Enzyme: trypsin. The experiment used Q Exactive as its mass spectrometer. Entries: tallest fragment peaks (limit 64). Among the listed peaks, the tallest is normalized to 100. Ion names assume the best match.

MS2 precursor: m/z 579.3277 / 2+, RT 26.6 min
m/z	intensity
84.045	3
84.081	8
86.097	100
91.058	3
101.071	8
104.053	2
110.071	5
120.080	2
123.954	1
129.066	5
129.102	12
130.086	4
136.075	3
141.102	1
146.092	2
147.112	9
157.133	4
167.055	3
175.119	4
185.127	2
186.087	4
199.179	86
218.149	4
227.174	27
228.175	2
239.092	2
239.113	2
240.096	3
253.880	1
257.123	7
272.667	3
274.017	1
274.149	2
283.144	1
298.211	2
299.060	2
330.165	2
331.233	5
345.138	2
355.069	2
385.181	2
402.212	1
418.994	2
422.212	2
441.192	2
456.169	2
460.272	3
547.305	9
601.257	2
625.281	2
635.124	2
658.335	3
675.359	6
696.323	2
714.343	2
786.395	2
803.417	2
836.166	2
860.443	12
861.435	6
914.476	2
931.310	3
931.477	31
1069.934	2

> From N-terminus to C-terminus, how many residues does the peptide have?
Number of residues: 11.

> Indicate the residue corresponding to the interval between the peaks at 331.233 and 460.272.
A difference of 129.039 is observed; it matches glutamate (E), residue mass 129.043.

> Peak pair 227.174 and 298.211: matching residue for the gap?
The step is 71.037; alanine (A) has residue mass 71.037 and matches it.

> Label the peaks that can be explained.
imm L/I 86.097, a2 199.179, y9 931.477, b2 227.174, y8 860.443, y1-H2O 129.102, y1 147.112, y5 547.305, imm K-NH3 84.081, imm Q 101.071, int. QQ 257.123, y6 675.359, y3 331.233, int. AG 129.066, int. IA-CO 157.133, y2 218.149, y1-NH3 130.086, int. GQ 186.087, imm E-H2O 84.045, y6-NH3 658.335, y4 460.272, int. AGQQ 385.181, y8-NH3^2+ 422.212, y7-NH3 786.395, y7 803.417, int. IA 185.127, int. QSE 345.138, b2 isotope 228.175, b3 298.211, int. SEL 330.165, y7^2+ 402.212

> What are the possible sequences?
#1 LIAGQQSELAK - 99%

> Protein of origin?
Uncharacterized protein (NITMOv2_1138, A0A0K2G9N3), residues 70 to 80.

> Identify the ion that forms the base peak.
You are looking at imm L/I at m/z 86.097, which corresponds to the immonium ion of leucine or isoleucine.

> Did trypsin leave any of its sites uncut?
No site was missed.

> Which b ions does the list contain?
b2 and b3.